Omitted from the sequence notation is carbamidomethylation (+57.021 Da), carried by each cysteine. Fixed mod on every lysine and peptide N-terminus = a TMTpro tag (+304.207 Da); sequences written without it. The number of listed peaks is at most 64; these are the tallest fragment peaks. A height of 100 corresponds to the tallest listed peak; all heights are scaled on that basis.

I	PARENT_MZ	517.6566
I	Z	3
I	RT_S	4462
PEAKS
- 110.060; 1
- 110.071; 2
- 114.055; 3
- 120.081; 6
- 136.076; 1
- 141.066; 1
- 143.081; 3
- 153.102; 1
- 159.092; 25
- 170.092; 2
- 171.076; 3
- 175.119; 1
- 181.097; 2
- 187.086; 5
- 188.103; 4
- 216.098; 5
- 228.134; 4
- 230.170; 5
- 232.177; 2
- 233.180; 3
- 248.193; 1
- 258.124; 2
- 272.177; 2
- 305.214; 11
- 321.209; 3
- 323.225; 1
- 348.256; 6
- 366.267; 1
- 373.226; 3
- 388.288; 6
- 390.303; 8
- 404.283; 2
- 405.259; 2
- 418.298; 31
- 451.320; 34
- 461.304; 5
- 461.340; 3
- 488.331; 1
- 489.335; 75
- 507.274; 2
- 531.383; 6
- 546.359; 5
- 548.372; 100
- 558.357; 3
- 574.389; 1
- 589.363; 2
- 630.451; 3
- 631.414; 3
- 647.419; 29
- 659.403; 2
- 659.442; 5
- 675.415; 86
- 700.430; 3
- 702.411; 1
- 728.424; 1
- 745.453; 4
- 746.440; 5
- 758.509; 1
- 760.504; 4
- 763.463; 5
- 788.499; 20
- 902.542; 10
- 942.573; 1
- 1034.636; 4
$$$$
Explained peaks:
y1: 451.320
y2: 548.372
y4: 763.463
b1: 418.298
b2: 489.335
b3: 675.415
b4: 788.499
b5: 902.542
y3-H2O: 631.414
y4-H2O: 745.453
y4-NH3: 746.440
y4-H2O²⁺: 373.226
a1: 390.303
a2: 461.340
a3: 647.419
a4: 760.504
internal-NT-CO: 188.103
internal-NT: 216.098
internal-IN: 228.134
internal-AW: 258.124
imm(W): 159.092
intact tag: 305.214
Putative peptide: LAWINTPK, secure
Mods: only the fixed ones; Precursor error: +0.1 ppm; Explained intensity: 80%; Bonds covered: 7 of 7; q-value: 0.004; Neutral mass: 1549.948 Da; Termini: one end was not made by the enzyme; Stretches of unproven order: none

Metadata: Biological source: Rattus norvegicus. Recorded for this sample: material: hippocampus; time: aged (70 weeks old at start); tmt mix: ethanol gavage and water gavage rats; fraction: 23. Cleavage enzyme: trypsin. Instrument used: Q Exactive HF.